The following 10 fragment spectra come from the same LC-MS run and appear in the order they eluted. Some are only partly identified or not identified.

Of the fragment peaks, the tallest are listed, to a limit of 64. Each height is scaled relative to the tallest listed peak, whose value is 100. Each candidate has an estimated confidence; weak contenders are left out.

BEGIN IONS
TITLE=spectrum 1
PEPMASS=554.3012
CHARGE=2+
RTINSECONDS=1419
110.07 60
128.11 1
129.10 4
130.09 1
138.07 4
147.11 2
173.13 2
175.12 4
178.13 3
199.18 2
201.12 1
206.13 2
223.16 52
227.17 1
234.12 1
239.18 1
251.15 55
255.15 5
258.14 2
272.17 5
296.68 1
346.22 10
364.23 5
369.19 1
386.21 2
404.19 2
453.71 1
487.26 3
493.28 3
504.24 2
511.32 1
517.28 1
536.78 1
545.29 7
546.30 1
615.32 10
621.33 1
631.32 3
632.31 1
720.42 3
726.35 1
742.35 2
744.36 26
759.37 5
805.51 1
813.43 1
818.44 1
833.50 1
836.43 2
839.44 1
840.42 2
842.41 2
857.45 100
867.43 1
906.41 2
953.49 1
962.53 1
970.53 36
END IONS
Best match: HLLEQTNPR - almost certain, 99%
Modifications: none | Monoisotopic mass: 1106.5833 Da | From protein: Methylthioribose-1-phosphate isomerase (Mri1, Q5HZE4) | Residues: 150-158 | Precursor neutral mass: 1106.588 Da | Order not fixed by the main ion series: none
Peaks accounted for: y1 at 175.12; y2 at 272.17; y3 at 386.21; y4 at 487.26; y5 at 615.32; y6 at 744.36; y7 at 857.45; y8 at 970.53; b2 at 251.15; b3 at 364.23; b4 at 493.28; b5 at 621.33; b7 at 836.43; y2-NH3 at 255.15; y3-NH3 at 369.19; y6-H2O at 726.35; y7-H2O at 839.44; y7-NH3 at 840.42; y8-NH3 at 953.49; b3-H2O at 346.22; a2 at 223.16; precursor-H2O++ at 545.29; internal LL-CO at 199.18; internal LL at 227.17; imm. H at 110.07

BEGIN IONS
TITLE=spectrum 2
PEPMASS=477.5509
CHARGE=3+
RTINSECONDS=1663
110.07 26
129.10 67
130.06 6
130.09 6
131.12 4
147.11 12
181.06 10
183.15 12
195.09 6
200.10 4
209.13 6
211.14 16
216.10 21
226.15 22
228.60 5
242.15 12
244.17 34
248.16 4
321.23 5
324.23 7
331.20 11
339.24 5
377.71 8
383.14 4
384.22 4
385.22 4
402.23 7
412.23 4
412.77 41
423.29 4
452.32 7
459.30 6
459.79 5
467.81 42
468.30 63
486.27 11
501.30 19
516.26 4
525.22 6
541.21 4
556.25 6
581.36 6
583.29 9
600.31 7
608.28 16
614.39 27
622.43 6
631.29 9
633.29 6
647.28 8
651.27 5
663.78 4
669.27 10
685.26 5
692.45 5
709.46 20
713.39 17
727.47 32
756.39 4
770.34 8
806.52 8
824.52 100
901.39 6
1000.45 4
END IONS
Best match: SQSQVMHHIC[+45.9877]SK - highly likely, 90%
Modifications: methylthio (MMTS) blocking on C10 | Monoisotopic mass: 1429.6265 Da | From protein: Afamin (Afm, P36953) | Residues: 280-291 | Precursor neutral mass: 1429.631 Da | Order not fixed by the main ion series: S1-Q2, S3-Q4, H8-I9, C10-S11
Peaks accounted for: y1 at 147.11; y3 at 383.14; y5 at 633.29; y6 at 770.34; y7 at 901.39; y8 at 1000.45; y10++ at 608.28; b2 at 216.10; y1-H2O at 129.10; y1-NH3 at 130.09; y9-NH3++ at 556.25; y11-NH3++ at 663.78; imm. H at 110.07

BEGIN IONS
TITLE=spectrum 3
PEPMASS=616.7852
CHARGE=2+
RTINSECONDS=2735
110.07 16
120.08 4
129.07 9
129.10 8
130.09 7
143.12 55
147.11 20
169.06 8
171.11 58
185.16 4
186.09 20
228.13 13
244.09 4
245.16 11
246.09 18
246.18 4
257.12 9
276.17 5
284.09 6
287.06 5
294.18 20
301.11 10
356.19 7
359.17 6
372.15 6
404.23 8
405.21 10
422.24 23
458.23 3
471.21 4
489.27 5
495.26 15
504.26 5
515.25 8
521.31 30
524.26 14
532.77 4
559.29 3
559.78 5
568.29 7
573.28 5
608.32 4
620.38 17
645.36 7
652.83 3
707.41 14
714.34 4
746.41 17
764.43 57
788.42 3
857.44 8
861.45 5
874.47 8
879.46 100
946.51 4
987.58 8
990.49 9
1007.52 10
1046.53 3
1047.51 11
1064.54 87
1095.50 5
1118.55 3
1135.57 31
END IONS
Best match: HC[+45.9877]NMVLENVK - highly likely, 90%
Modifications: methylthio (MMTS) blocking on C2 | Monoisotopic mass: 1231.5512 Da | From protein: snRNP core protein D2 (Snrpd2, A0ABK0LAP5) | Residues: 62-71 | Precursor neutral mass: 1231.556 Da | Order not fixed by the main ion series: N3-L6, E7-N8
Peaks accounted for: y1 at 147.11; y2 at 246.18; y4 at 489.27; y8 at 946.51; y9 at 1095.50; b2 at 287.06; y1-H2O at 129.10; y1-NH3 at 130.09; imm. H at 110.07

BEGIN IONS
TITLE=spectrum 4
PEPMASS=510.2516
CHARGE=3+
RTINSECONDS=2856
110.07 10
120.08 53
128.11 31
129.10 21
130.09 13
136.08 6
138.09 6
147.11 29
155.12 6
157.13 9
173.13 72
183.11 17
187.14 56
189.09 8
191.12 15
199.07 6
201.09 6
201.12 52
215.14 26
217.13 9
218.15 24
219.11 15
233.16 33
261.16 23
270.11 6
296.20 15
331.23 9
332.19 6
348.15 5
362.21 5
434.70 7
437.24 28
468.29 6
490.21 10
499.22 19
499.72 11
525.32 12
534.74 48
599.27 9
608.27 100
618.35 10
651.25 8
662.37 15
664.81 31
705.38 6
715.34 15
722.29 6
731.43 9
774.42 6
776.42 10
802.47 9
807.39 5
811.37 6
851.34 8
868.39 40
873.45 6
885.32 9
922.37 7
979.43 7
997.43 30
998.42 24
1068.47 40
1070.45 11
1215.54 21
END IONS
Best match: VTIFAEGC[+45.9877]HGHLAK - almost certain, 99%
Modifications: methylthio (MMTS) blocking on C8 | Monoisotopic mass: 1527.7326 Da | From protein: Electron transfer flavoprotein-ubiquinone oxidoreductase, mitochondrial (Etfdh, Q6UPE1) | Residues: 240-253 | Precursor neutral mass: 1527.733 Da | Order not fixed by the main ion series: none
Peaks accounted for: y1 at 147.11; y2 at 218.15; y3 at 331.23; y4 at 468.29; y5 at 525.32; y6 at 662.37; y7 at 811.37; y8 at 868.39; y8++ at 434.70; y9 at 997.43; y9++ at 499.22; y10 at 1068.47; y10++ at 534.74; y11 at 1215.54; y11++ at 608.27; y12++ at 664.81; y13++ at 715.34; b2 at 201.12; y1-H2O at 129.10; y1-NH3 at 130.09; y9-H2O at 979.43; y9-H2O++ at 490.21; y11-H2O++ at 599.27; b2-H2O at 183.11; b3-H2O at 296.20; a2 at 173.13; internal TI-CO at 187.14; internal FA-CO at 191.12; internal AE at 201.09; internal TI at 215.14; internal FA at 219.11; internal IF-CO at 233.16; internal IF at 261.16; internal IFA at 332.19; internal FAE at 348.15; internal TIF at 362.21; imm. H at 110.07; imm. F at 120.08

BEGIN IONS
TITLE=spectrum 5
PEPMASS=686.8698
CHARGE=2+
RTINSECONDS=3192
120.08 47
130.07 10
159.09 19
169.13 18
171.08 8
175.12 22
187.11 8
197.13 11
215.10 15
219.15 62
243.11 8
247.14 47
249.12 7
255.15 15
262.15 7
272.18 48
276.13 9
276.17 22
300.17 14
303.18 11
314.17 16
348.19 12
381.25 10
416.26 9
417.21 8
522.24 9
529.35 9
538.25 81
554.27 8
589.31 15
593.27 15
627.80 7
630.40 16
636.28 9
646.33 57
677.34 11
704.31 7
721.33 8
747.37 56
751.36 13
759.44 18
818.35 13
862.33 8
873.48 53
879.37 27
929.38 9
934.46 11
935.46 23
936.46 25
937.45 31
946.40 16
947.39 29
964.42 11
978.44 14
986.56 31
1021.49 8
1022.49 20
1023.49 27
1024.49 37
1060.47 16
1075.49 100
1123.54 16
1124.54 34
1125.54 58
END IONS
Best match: GSNQLNETLLQR - highly likely, 90%
Modifications: none | Monoisotopic mass: 1371.7106 Da | Precursor neutral mass: 1371.725 Da | Order not fixed by the main ion series: G1-Q4
Peaks accounted for: y1 at 175.12; y2 at 303.18; y3 at 416.26; y4 at 529.35; y5 at 630.40; y6 at 759.44; y7 at 873.48; y8 at 986.56
Probably mixed in: WLPVQDSGTEDK, 2+, precursor 687.83. Ions: b2 at 300.17; y6 at 636.28; y8 at 879.37; y9 at 978.44; y10 at 1075.49

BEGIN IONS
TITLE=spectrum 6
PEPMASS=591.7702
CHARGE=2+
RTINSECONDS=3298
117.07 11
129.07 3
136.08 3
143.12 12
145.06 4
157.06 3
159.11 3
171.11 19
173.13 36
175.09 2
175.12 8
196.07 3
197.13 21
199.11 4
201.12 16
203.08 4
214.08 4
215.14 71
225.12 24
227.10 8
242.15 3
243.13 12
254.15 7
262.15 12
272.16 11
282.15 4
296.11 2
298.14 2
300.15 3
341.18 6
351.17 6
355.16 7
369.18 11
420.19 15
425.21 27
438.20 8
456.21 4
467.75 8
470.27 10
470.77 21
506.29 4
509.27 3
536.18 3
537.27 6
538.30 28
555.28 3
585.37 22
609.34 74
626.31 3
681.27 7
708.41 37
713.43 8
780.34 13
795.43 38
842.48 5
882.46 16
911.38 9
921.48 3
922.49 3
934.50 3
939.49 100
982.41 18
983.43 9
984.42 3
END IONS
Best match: SLAMVQQEC[+45.9877]K - highly likely, 90%
Modifications: methylthio (MMTS) blocking on C9 | Monoisotopic mass: 1181.5243 Da | From protein: Afamin (Afm, P36953) | Residues: 408-417 | Precursor neutral mass: 1181.526 Da | Order not fixed by the main ion series: S1-L2, Q6-E8, C9-K10
Peaks accounted for: y2 at 296.11; y5 at 681.27; y6 at 780.34; y7 at 911.38; y8 at 982.41; b2 at 201.12; b3 at 272.16; y4-NH3 at 536.18; b3-H2O at 254.15; a2 at 173.13
Probably mixed in: ELGSSVALYSR, 2+, precursor 591.31. Ions: y1 at 175.12; b2 at 243.13; y2 at 262.15; b3 at 300.15; y3 at 425.21; y4 at 538.30; y5 at 609.34; y6 at 708.41; y7 at 795.43; y8 at 882.46; y9 at 939.49

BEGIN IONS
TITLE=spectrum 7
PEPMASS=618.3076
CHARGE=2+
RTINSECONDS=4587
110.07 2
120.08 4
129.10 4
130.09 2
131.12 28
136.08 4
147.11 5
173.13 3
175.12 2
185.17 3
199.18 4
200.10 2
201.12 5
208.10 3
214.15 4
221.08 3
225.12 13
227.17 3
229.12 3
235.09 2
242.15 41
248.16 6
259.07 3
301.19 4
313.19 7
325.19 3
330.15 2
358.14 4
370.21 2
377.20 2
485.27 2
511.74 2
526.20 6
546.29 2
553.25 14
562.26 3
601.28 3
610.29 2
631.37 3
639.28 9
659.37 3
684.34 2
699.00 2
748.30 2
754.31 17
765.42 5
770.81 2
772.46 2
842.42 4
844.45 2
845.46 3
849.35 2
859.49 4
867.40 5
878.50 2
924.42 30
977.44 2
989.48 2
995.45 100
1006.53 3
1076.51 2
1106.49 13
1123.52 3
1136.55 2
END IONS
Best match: VC[+45.9877]QSLINLDGK - highly likely, 90%
Modifications: methylthio (MMTS) blocking on C2 | Monoisotopic mass: 1234.6050 Da | Precursor neutral mass: 1234.601 Da | Order not fixed by the main ion series: C2-Q3, N7-G10
Peaks accounted for: y1 at 147.11; y5 at 546.29; y6 at 659.37; y7 at 772.46; y8 at 859.49; y10 at 1136.55; y1-H2O at 129.10; y1-NH3 at 130.09; y9-H2O++ at 485.27; a2 at 221.08
Probably mixed in: LQAGIDLC[+45.9877]ETK, 2+, precursor 618.80. Ions: b2 at 242.15; y2 at 248.16; b3 at 313.19; b4 at 370.21; y3 at 377.20; y4 at 526.20; y5 at 639.28; y6 at 754.31; y7 at 867.40; y8 at 924.42; y9 at 995.45

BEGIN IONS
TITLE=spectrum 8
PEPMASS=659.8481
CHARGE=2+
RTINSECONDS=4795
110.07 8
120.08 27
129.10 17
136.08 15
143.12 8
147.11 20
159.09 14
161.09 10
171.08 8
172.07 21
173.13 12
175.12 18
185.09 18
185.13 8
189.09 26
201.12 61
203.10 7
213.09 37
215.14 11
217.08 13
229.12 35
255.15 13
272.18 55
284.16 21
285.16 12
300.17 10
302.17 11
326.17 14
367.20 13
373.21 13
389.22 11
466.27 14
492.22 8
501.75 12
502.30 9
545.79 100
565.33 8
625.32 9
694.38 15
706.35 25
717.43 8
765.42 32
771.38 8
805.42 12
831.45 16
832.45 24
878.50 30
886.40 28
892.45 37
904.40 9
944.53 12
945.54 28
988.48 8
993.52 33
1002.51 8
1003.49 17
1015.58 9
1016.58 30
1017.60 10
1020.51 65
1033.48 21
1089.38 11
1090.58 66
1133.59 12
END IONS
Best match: VEPDLAEVVGYK - almost certain, 99%
Modifications: none | Monoisotopic mass: 1317.6816 Da | From protein: Acyl-coenzyme A diphosphatase NUDT19 (Nudt19, Q6AYD9) | Residues: 206-217 | Precursor neutral mass: 1317.682 Da | Order not fixed by the main ion series: V1-E2, G10-Y11
Peaks accounted for: y1 at 147.11; y3 at 367.20; y4 at 466.27; y5 at 565.33; y6 at 694.38; y7 at 765.42; y8 at 878.50; y9 at 993.52; y10 at 1090.58; y10++ at 545.79; b2 at 229.12; b3 at 326.17; b6 at 625.32; y1-H2O at 129.10; a2 at 201.12; imm. Y at 136.08
Probably mixed in: TSIAIDTIINQK, 2+, precursor 658.88. Ions: b2 at 189.09; b3 at 302.17; b4 at 373.21; y3 at 389.22; y7 at 831.45; y9 at 1015.58

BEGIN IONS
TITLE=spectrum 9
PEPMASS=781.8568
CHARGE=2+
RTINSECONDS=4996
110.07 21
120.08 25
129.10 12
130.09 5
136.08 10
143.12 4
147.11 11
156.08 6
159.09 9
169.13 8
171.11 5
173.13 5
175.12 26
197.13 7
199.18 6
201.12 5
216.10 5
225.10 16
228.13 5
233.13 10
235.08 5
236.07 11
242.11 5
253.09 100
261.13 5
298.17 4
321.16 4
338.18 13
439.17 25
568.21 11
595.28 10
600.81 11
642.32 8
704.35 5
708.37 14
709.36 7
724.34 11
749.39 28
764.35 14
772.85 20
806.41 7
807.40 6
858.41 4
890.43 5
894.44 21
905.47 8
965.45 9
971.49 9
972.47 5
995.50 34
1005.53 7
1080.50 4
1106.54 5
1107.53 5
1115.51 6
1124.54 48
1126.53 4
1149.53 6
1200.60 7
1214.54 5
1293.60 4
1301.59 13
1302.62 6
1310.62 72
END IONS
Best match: DHWETWLQEYR - almost certain, 99%
Modifications: none | Monoisotopic mass: 1561.6950 Da | Precursor neutral mass: 1561.699 Da | Order not fixed by the main ion series: Q8-E9
Peaks accounted for: y1 at 175.12; y2 at 338.18; y4 at 595.28; y5 at 708.37; y6 at 894.44; y7 at 995.50; y8 at 1124.54; y9 at 1310.62; y10++ at 724.34; b2 at 253.09; b3 at 439.17; b4 at 568.21; y2-NH3 at 321.16; y8-H2O at 1106.54; y9-NH3 at 1293.60; b2-H2O at 235.08; a2 at 225.10; precursor-H2O++ at 772.85; imm. H at 110.07; imm. Y at 136.08; imm. W at 159.09; y8-H2O isotope at 1107.53

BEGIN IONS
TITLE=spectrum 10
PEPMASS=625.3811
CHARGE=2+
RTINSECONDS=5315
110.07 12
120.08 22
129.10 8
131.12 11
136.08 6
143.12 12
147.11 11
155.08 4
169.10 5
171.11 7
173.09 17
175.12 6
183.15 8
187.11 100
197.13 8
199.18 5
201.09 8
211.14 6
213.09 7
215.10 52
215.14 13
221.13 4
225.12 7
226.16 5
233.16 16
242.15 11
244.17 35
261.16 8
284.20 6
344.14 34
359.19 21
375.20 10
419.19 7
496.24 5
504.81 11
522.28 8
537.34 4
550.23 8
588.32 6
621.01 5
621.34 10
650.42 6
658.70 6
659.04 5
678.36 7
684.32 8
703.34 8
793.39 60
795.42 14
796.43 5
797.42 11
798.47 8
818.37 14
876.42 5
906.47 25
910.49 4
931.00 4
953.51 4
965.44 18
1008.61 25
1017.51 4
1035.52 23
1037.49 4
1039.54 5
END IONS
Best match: LQPIVNLLPDK - more likely than not, 75% or LQPIVNLLDPK - less likely, 15%
Precursor neutral mass: 1248.748 Da
Peaks accounted for (first sequence): y1 at 147.11; y3 at 359.19; y7 at 798.47; y9 at 1008.61; y9++ at 504.81; b2 at 242.15; y1-H2O at 129.10; b2-NH3 at 225.12

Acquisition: This one is from Rattus norvegicus. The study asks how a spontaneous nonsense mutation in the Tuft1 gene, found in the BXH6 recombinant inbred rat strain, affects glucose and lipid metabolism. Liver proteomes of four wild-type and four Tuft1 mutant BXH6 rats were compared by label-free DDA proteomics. Sample conditions: strain: BXH6 recombinant inbred; material: liver; genotype: wild type. Digestion of the proteins employed trypsin. The instrument was Orbitrap Exploris 480, and the fragmentation method was HCD.